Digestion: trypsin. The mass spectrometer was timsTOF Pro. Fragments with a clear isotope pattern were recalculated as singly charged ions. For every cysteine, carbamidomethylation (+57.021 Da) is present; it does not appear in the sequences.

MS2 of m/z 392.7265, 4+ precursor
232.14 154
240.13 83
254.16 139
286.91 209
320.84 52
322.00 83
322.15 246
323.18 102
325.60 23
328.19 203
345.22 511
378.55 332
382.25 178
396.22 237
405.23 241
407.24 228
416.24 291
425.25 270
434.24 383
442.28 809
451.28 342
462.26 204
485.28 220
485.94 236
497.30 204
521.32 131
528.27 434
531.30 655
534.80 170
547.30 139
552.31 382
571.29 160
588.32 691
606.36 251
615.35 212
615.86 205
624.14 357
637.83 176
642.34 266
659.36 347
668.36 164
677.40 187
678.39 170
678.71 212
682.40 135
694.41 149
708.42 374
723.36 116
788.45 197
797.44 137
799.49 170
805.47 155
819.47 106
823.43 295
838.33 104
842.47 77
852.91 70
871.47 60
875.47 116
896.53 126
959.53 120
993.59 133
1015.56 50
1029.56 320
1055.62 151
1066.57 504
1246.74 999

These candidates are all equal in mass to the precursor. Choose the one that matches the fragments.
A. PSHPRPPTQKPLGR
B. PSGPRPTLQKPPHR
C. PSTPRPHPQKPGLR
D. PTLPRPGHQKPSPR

Pick A, PSHPRPPTQKPLGR. Matching b and y ions: 9 for A, 0 for B, 2 for C and 0 for D.

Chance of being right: 99%
Fragment ions: y(2) at 232.14, y(3) at 345.22, y(4) at 442.28, y(7) at 799.49, y(8) at 896.53, y(9) at 993.59, y(9)++ at 497.30, y(11) at 1246.74, b(3) at 322.15, y(4)-NH3 at 425.25, int PPTQK at 552.31